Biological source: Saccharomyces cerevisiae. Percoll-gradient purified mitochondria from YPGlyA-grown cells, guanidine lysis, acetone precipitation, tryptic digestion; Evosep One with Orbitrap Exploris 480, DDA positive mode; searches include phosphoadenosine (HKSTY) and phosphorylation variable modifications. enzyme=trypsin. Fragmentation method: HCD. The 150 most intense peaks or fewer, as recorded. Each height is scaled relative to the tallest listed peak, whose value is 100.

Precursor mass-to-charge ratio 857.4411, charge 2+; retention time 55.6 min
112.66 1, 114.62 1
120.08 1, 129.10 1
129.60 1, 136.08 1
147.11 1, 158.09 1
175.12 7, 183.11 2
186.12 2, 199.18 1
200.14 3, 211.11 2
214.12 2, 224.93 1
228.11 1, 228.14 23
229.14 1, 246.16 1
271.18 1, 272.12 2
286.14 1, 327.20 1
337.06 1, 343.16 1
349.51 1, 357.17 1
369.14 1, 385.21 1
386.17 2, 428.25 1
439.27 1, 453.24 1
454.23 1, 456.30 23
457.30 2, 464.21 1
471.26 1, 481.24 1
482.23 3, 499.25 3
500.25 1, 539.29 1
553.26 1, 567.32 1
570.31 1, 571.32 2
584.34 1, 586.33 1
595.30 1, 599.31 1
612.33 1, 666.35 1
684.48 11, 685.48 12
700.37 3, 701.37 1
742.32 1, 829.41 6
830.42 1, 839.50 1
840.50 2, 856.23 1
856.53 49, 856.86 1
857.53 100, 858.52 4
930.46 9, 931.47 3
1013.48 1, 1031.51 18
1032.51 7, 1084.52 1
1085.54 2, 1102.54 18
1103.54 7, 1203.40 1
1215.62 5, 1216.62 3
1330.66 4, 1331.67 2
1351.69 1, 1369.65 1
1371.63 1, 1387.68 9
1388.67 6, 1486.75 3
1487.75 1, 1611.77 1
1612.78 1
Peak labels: 175.12 (y1 +R), 246.16 (y2 +A), 456.30 (y4 +PL), 571.32 (y5 +D), 700.37 (y6 +E), 829.41 (y7 +E), 930.46 (y8 +T), 1031.51 (y9 +T), 1102.54 (y10 +A), 1215.62 (y11 +L), 1330.66 (y12 +D), 1387.68 (y13 +G), 1486.75 (y14 +V), 228.14 (b2 +LN), 327.20 (b3 +V), 499.25 (b5 +GD), 612.33 (b6 +L), 158.09 (y1-NH3), 439.27 (y4-NH3), 1013.48 (y9-H2O), 1084.52 (y10-H2O), 599.31 (y11-H2O²⁺), 1369.65 (y13-H2O), 211.11 (b2-NH3), 481.24 (b5-H2O), 482.23 (b5-NH3), 666.35 (b7-NH3), 200.14 (a2), 471.26 (a5), 584.34 (a6), 186.12 (internal-NV-CO), 214.12 (internal-NV), 272.12 (internal-VGD), 286.14 (internal-GDL), 385.21 (internal-VGDL), 386.17 (internal-NVGD), 457.30 (y4 iso1), 500.25 (b5 iso1), 701.37 (y6 iso1), 931.47 (y8 iso1), 1032.51 (y9 iso1), 1103.54 (y10 iso1), 1216.62 (y11 iso1), 1331.67 (y12 iso1), 1388.67 (y13 iso1), 1487.75 (y14 iso1)
Candidate sequences:
1. LNVGDLATTEEDPLAR: 99%
Calculated monoisotopic mass: 1712.8581 Da | Error: +5.6 ppm | Share of listed intensity explained: 48% | Bonds covered: 13 of 15 | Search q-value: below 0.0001 | Organism: Saccharomyces cerevisiae | Observed mass: 1712.868 Da | Order not fixed by the main ion series: L1-N2, P13-L14